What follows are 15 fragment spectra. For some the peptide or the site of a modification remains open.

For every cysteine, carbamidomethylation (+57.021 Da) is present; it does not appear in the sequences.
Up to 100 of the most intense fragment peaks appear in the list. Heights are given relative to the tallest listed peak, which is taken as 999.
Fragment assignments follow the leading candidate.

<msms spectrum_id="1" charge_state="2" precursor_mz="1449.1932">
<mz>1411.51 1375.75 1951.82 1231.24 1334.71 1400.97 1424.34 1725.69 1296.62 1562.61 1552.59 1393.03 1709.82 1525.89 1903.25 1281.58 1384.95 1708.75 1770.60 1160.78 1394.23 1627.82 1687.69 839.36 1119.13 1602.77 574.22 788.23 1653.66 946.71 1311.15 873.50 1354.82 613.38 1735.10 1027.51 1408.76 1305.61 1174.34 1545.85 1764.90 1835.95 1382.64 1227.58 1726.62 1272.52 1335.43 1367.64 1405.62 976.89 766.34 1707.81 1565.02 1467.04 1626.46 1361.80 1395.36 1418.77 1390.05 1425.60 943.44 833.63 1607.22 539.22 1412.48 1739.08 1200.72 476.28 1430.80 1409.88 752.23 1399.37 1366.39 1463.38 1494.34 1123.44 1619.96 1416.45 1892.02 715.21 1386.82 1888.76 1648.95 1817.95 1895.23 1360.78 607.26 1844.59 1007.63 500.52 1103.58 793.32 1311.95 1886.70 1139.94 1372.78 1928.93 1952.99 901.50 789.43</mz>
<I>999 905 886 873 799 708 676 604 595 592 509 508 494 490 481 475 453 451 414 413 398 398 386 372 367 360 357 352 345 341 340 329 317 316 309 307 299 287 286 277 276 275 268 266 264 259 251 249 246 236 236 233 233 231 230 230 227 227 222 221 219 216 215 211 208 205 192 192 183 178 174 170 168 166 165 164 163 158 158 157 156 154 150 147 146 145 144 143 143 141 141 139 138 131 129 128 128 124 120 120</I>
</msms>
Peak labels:
539.22  y5
766.34  y7 +QV
1007.63  y9 +LQ
1296.62  y12 +SSD
1367.64  y13 +A
1424.34  y14 +G
1525.89  y15 +T
1626.46  y16 +T
1725.69  y17 +V
1951.82  y19 +PE
613.38  b6
1372.78  b13
1707.81  y17-18
1726.62  y17+i
1952.99  y19+i
What it could be: {"AAEEVIFGEPEVTTGASSDLQQVSSM(ox)AK": "90%"}
Explained intensity: 18%; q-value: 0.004

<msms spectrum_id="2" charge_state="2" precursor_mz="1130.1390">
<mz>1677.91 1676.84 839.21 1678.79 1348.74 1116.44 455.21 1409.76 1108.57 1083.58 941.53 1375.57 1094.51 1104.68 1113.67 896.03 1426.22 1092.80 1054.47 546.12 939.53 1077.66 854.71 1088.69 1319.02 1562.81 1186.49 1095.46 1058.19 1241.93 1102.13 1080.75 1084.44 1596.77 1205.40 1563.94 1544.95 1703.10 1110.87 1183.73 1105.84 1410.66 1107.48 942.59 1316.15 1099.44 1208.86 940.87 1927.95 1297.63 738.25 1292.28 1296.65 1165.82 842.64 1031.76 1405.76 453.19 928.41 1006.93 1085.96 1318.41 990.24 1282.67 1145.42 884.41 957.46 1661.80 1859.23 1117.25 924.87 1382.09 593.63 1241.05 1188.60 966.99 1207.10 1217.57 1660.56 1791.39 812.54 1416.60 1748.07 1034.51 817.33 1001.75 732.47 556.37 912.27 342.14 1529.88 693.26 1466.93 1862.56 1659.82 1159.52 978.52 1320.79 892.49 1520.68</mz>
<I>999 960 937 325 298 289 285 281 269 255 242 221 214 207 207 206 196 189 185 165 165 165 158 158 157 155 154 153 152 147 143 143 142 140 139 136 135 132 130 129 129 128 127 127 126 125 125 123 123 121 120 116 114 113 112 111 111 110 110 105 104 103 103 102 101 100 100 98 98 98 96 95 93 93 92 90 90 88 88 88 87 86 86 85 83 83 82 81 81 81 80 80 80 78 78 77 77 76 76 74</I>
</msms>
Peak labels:
884.41  y8
941.53  y9 +G
1054.47  y10 +L
1296.65  y12 +NQ
1409.76  y13 +I
1676.84  y16 +PGI
839.21  y16(2+)
1077.66  b10
1562.81  y15-17
1659.82  y16-17
453.19  b4-17
1188.60  b11-17
942.59  y9+i
1410.66  y13+i
1563.94  y15-17+i
1677.91  y16+i
What it could be: {"LQDLLPGIINQLGPDNLANLK": "90%"}
Explained intensity: 30%; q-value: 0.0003

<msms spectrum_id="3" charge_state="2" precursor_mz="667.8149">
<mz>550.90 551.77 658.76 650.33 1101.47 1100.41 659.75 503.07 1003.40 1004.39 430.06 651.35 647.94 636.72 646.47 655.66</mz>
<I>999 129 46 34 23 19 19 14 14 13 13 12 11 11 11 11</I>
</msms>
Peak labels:
550.90  y10(2+)
658.76  parent-18(2+)
What it could be: {"YAPPESEDIASR": "60%"}

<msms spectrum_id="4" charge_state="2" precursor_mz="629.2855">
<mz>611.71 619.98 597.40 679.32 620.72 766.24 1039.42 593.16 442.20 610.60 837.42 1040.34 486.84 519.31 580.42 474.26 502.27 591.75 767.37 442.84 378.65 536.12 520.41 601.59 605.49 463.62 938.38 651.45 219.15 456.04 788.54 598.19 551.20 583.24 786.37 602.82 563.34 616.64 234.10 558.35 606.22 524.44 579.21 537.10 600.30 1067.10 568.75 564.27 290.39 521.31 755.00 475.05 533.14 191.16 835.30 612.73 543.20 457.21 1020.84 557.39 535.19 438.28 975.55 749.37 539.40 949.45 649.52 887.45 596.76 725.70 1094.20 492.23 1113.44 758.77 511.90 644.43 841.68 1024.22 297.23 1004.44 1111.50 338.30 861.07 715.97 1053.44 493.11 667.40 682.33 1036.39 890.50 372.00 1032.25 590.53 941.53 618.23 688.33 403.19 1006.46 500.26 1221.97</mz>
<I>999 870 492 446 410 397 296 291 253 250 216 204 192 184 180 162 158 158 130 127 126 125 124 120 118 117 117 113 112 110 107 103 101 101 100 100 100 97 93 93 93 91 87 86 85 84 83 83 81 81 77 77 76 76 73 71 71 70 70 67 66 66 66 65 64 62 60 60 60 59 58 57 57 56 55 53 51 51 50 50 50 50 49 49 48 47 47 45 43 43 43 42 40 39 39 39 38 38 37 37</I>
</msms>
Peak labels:
234.10  y2 +SK
535.19  y5 +DSV
679.32  y7 +GS
766.24  y8 +S
837.42  y9 +A
938.38  y10 +T
1039.42  y11 +T
219.15  b2 +SM
492.23  b5 +TTA
579.21  b6 +S
1111.50  b12
749.37  y8-17
474.26  b5-18
618.23  b7-18
1006.46  b11-18
191.16  a2
619.98  parent-18(2+)
767.37  y8+i
1040.34  y11+i
What it could be: {"SMTTASGSDSVSK": "99%"}
Explained intensity: 29%; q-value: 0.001

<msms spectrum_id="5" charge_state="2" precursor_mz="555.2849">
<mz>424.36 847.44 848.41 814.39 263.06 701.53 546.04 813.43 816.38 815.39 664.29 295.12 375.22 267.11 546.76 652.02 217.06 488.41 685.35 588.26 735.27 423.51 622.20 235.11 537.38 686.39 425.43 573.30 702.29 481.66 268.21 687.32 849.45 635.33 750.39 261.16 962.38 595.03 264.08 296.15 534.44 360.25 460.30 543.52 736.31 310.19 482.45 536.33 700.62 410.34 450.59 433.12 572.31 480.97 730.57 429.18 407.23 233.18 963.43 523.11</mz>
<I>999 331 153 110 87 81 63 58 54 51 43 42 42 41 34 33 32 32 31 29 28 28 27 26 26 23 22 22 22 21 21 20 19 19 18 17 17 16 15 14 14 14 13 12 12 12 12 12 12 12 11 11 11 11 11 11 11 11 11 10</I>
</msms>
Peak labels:
375.22  y3 +SIR
488.41  y4 +I
847.44  y7 +PDF
424.36  y7(2+)
481.66  y8(2+) +D
263.06  b2 +FD
622.20  b5 +PDF
735.27  b6 +I
235.11  a2
736.31  b6+i
848.41  y7+i
What it could be: {"FDPDFISIR": "99%"}
Explained intensity: 59%; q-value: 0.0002

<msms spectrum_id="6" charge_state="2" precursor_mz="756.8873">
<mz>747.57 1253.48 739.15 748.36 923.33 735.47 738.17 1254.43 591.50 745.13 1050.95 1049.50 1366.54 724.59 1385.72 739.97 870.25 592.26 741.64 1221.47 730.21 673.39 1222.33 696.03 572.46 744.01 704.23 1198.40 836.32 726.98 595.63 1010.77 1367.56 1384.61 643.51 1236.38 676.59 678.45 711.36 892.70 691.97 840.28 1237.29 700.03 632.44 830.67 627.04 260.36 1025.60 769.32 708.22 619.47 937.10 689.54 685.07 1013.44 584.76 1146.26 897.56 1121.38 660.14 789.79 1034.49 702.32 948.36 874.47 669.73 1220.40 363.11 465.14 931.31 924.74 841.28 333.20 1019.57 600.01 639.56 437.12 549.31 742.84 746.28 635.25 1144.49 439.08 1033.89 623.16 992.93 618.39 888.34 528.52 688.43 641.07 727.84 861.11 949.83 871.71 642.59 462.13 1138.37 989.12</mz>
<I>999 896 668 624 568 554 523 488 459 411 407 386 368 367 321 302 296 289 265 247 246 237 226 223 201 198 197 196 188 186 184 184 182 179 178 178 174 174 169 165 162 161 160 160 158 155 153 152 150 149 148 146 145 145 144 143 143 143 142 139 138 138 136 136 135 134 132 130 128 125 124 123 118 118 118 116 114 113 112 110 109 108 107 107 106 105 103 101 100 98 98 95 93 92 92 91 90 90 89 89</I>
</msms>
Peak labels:
673.39  y6
948.36  y9 +GFA
1049.50  y10 +T
1221.47  y12 +GD
1384.61  y13 +Y
769.32  b7
840.28  b8 +A
1253.48  b12
1366.54  b13 +I
747.57  parent-18(2+)
1222.33  y12+i
1254.43  b12+i
What it could be: {"KYGDTGFAGQLDIK": "99%"}
Explained intensity: 22%; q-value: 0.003

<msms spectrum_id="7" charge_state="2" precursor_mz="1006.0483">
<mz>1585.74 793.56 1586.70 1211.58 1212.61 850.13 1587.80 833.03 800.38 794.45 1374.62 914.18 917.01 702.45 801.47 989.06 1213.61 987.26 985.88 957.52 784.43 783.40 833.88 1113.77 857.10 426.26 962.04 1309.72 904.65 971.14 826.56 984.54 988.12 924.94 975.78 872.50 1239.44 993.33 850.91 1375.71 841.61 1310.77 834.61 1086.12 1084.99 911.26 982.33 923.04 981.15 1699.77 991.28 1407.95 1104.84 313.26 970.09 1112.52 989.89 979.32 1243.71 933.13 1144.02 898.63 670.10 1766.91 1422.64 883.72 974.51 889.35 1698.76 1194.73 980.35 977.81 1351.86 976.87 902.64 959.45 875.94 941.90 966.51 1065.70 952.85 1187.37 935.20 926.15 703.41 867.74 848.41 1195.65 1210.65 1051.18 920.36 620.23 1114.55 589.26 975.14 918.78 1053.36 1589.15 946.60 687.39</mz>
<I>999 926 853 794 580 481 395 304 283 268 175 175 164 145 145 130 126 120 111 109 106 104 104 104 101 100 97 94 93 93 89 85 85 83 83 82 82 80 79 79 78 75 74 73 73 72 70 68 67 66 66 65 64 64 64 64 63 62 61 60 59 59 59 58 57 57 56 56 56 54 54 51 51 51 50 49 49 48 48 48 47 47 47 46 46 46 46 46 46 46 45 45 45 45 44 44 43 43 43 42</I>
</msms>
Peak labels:
589.26  y5
702.45  y6 +L
872.50  y8 +AV
1211.58  y11 +PNQ
1374.62  y12 +Y
1585.74  y14 +PN
793.56  y14(2+)
1698.76  y15 +L
850.13  y15(2+)
914.18  y16(2+) +Q
313.26  b3 +ALQ
426.26  b4 +L
800.38  b7 +PNY
1210.65  b11
1309.72  b12 +V
1422.64  b13 +L
784.43  y7-17
620.23  b6-17
783.40  b7-17 or y7-18
703.41  y6+i
1212.61  y11+i
1310.77  b12+i
1375.71  y12+i
1586.70  y14+i
1699.77  y15+i
What it could be: {"ALQLPNYPNQAVLDEVVK": "99%"}
Explained intensity: 52%; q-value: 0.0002

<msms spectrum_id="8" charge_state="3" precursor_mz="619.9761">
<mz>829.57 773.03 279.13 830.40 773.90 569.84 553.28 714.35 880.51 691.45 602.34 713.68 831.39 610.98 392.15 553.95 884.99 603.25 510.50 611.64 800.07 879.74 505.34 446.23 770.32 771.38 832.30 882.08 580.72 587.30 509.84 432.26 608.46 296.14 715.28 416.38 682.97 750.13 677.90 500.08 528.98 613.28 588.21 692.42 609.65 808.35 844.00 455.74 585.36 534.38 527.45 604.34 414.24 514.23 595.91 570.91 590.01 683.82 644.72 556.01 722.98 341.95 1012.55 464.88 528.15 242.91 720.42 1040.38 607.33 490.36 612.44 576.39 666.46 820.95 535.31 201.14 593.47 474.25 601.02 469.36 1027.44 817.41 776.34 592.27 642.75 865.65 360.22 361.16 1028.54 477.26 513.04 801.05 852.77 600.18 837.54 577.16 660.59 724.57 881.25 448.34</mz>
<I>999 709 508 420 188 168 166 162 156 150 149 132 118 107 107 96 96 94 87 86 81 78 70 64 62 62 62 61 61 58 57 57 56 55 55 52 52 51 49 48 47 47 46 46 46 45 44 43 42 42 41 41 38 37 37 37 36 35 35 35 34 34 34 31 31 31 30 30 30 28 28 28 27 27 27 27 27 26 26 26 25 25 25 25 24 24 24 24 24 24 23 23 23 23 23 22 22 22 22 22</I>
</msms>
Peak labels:
569.84  y10(2+)
691.45  y12(2+) +QD
773.03  y13(2+) +Y
829.57  y14(2+) +L
553.28  y14(3+)
201.14  b2 +VT
477.26  b4 +LY
720.42  b6 +QD
1027.44  b9 +AHV
602.34  y5-18
553.95  b10-18(2+)
610.98  b11-18(2+)
What it could be: {"VTLYQDAHVPNDFNPK": "99%"}
Explained intensity: 34%; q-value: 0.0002

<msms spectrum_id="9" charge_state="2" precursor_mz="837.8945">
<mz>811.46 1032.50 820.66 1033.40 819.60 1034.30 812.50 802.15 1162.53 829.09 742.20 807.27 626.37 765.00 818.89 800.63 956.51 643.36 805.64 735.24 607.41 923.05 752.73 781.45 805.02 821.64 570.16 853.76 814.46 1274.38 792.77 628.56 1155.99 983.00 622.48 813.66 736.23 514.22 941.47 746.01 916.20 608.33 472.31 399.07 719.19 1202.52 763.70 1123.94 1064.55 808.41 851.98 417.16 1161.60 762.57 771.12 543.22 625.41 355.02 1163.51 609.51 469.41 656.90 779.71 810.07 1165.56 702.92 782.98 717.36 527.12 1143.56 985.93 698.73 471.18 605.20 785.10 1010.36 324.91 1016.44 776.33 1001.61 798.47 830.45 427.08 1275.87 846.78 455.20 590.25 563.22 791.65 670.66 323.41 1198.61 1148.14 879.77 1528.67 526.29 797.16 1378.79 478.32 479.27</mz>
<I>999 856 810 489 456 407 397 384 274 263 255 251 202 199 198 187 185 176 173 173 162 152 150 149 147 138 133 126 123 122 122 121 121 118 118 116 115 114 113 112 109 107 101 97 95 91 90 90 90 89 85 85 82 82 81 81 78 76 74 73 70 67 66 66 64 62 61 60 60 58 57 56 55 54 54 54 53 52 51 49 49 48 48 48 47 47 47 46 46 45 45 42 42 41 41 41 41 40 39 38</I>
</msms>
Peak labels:
735.24  y6
1032.50  y9 +PTV
1161.60  y10 +E
1274.38  y11 +L
802.15  y15(2+)
514.22  b6
643.36  b7 +E
1198.61  b12
1528.67  b15 +DQS
717.36  y6-18
1143.56  y10-18
625.41  b7-18
626.37  b7-17
829.09  parent-18(2+)
1033.40  y9+i
What it could be: {"ATGGNLEPTVEEDQSK": "90%"}
Explained intensity: 23%; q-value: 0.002

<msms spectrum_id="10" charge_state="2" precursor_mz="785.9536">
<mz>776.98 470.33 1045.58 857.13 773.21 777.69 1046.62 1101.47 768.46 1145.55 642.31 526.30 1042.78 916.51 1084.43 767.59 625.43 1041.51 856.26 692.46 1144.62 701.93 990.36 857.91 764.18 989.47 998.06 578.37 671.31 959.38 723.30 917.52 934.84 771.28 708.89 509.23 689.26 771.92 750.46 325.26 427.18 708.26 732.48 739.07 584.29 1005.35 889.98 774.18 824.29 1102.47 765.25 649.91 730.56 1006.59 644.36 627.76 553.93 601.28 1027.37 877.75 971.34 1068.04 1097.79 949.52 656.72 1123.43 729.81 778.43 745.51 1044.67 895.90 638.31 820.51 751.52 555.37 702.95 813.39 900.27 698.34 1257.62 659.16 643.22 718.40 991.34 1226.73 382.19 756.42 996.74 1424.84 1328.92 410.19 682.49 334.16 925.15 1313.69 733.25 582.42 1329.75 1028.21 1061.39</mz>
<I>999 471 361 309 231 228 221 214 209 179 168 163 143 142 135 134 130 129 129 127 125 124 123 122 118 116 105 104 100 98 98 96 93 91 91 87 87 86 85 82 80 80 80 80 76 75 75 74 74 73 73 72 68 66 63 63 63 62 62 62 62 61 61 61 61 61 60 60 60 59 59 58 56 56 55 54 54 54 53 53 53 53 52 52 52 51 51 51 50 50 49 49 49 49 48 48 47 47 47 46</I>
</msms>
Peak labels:
470.33  y4
730.56  y6 +FI
916.51  y7 +W
1045.58  y8 +E
1144.62  y9 +V
427.18  b4
526.30  b5 +V
1101.47  b9
410.19  b4-17
509.23  b5-17
638.31  b6-17
824.29  b7-17
971.34  b8-17
1084.43  b9-17
813.39  a7
776.98  parent-18(2+)
917.52  y7+i
1046.62  y8+i
1102.47  b9+i
What it could be: {"QNALVEWFIPLIK": "99%"}
Explained intensity: 34%; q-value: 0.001

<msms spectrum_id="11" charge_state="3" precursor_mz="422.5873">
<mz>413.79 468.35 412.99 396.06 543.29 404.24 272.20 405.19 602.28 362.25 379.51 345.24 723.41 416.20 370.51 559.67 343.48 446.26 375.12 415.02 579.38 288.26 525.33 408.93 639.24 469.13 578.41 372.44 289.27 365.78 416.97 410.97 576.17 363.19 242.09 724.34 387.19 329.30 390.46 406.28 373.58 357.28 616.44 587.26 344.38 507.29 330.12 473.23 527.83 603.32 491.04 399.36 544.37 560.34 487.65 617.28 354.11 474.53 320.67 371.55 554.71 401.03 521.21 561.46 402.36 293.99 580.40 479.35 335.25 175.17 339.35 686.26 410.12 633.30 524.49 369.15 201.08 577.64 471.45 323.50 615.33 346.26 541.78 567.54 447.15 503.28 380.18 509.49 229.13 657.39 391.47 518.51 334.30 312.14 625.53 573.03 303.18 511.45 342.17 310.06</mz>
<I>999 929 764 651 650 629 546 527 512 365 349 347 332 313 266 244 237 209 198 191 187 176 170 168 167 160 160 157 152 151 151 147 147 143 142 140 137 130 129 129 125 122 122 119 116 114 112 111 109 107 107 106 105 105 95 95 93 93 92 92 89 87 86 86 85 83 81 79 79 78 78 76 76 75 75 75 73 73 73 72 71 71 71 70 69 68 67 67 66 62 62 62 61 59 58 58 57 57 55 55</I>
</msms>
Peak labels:
175.17  y1 +R
288.26  y2 +L
375.12  y3 +S
446.26  y4 +A
543.29  y5 +P
272.20  y5(2+)
511.45  y9(2+)
723.41  b6
362.25  b6(2+)
410.97  b7(2+) +P
447.15  y4+i
544.37  y5+i
724.34  b6+i
What it could be: {"FPRPPKPASLR": "99%"}
Explained intensity: 18%; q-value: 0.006

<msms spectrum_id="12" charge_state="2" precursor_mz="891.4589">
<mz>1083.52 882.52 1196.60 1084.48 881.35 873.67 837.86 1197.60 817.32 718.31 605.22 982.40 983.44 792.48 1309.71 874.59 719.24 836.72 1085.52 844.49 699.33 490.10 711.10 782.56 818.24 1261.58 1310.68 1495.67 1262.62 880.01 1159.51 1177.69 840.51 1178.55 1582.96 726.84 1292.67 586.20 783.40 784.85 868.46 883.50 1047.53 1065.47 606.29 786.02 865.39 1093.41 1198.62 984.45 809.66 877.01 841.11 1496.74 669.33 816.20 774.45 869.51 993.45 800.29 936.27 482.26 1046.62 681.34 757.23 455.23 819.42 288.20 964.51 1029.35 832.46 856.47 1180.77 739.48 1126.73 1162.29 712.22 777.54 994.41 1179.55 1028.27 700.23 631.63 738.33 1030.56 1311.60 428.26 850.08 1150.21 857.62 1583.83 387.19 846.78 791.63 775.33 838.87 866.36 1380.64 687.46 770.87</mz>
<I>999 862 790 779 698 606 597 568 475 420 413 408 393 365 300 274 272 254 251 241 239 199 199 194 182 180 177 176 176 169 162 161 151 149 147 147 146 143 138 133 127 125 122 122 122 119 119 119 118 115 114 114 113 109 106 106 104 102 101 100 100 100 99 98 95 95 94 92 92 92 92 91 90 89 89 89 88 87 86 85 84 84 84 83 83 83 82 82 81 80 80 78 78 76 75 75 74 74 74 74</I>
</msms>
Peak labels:
288.20  y2 +LR
490.10  y4 +SD
605.22  y5 +D
718.31  y6 +L
881.35  y7 +Y
982.40  y8 +T
1083.52  y9 +T
1196.60  y10 +L
1309.71  y11 +L
1495.67  y12 +W
586.20  b5
699.33  b6 +L
800.29  b7 +T
1177.69  b10 +TYL
1292.67  b11 +D
1065.47  y9-18
846.78  y14-18(2+)
455.23  b4-18
681.34  b6-18
1047.53  b9-17
1159.51  b10-18
882.52  parent-18(2+)
606.29  y5+i
700.23  b6+i
1084.48  y9+i
1197.60  y10+i
1310.68  y11+i
1496.74  y12+i
What it could be: {"AQSWLLTTYLDSDLR": "99%"}
Explained intensity: 46%; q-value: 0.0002

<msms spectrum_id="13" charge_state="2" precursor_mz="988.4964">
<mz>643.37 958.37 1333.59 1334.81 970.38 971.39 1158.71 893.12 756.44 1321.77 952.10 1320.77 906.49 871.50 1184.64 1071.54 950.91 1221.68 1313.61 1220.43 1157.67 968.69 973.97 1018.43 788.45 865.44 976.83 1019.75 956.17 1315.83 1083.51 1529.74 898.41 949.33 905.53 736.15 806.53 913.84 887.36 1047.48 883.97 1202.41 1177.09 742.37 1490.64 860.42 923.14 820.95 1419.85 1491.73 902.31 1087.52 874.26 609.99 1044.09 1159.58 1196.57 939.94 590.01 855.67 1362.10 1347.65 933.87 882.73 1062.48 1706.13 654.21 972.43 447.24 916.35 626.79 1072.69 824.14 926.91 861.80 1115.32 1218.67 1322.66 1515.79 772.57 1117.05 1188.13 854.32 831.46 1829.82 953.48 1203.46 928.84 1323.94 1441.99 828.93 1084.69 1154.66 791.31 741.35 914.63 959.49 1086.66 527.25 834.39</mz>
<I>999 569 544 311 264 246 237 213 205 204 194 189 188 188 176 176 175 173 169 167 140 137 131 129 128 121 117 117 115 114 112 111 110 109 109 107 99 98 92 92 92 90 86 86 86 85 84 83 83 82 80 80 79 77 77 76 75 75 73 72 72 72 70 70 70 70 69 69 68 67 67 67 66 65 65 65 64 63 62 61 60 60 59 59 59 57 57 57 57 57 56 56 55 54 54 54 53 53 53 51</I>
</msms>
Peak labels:
447.24  y4
643.37  y6 +PV
756.44  y7 +I
871.50  y8 +D
958.37  y9 +S
1071.54  y10 +L
1184.64  y11 +L
1313.61  y12 +E
905.53  b8
1018.43  b9 +L
1220.43  b11 +SD
1333.59  b12 +I
1529.74  b14 +PV
1829.82  b17 +DAN
854.32  y8-17
887.36  b8-18
1087.52  b10-18
1202.41  b11-18
959.49  y9+i
1072.69  y10+i
1203.46  b11-18+i
What it could be: {"LDAESFELLSDIPVDANK": "99%"}
Explained intensity: 35%; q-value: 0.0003

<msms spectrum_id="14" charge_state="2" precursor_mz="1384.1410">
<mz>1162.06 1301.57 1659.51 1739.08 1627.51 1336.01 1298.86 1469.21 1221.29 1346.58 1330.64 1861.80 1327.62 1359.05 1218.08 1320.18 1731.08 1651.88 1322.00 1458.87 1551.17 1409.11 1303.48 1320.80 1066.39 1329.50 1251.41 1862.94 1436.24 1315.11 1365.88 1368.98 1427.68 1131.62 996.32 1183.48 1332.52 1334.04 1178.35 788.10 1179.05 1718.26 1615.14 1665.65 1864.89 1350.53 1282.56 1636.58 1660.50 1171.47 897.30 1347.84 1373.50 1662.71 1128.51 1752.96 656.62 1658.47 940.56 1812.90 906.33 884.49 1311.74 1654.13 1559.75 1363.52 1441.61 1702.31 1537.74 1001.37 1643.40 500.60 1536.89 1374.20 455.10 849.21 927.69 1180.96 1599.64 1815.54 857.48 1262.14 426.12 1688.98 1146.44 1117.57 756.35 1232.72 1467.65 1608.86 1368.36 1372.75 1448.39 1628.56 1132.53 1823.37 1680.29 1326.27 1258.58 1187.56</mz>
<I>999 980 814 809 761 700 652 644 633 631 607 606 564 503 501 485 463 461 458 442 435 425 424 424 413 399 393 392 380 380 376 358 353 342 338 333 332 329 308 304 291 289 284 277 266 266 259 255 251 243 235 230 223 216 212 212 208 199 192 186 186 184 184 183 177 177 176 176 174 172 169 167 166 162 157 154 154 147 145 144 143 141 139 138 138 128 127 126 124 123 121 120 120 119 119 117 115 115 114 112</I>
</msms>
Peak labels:
426.12  y4
927.69  y9
1131.62  y11 +GF
1301.57  y13 +GL
1372.75  y14 +A
1861.80  y18
996.32  y19(2+) +E
1327.62  y24(2+)
906.33  b7
1117.57  b9 +PN
1232.72  b10 +D
1636.58  b14
1132.53  y11+i
1862.94  y18+i
What it could be: {"NWITFDEPNDYAGLGFATSQNPPGR": "90%"}
Explained intensity: 14%; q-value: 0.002

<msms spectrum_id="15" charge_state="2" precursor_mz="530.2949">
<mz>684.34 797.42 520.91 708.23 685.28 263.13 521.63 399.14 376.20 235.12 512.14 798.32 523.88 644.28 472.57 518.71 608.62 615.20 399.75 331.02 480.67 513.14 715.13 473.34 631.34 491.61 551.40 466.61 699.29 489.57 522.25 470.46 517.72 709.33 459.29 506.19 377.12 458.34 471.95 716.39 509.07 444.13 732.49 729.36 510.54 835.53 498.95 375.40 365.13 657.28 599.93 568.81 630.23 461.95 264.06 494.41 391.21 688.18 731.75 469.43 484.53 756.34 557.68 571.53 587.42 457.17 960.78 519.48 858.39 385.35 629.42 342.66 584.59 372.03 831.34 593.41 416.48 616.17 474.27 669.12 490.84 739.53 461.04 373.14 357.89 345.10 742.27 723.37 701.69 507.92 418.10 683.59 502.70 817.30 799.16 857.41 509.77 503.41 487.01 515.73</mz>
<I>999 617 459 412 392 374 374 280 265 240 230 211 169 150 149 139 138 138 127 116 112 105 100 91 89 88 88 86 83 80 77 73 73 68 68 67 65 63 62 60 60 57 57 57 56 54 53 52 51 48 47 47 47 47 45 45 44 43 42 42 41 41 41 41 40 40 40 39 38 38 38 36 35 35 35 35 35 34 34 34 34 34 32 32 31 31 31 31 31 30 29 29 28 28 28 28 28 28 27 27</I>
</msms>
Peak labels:
345.10  y3 +TPK
684.34  y6 +PNQ
797.42  y7 +L
399.14  y7(2+)
480.67  y8(2+) +Y
263.13  b2 +VY
376.20  b3 +L
235.12  a2
520.91  parent-18(2+)
377.12  b3+i
685.28  y6+i
798.32  y7+i
What it could be: {"VYLPNQTPK": "95%"}
Explained intensity: 41%; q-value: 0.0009

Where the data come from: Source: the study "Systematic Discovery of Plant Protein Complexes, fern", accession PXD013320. Species of origin: Ceratopteris richardii. The sample was digested using trypsin. Data acquired on Orbitrap Fusion. Fragment m/z values are accurate only to about 0.5.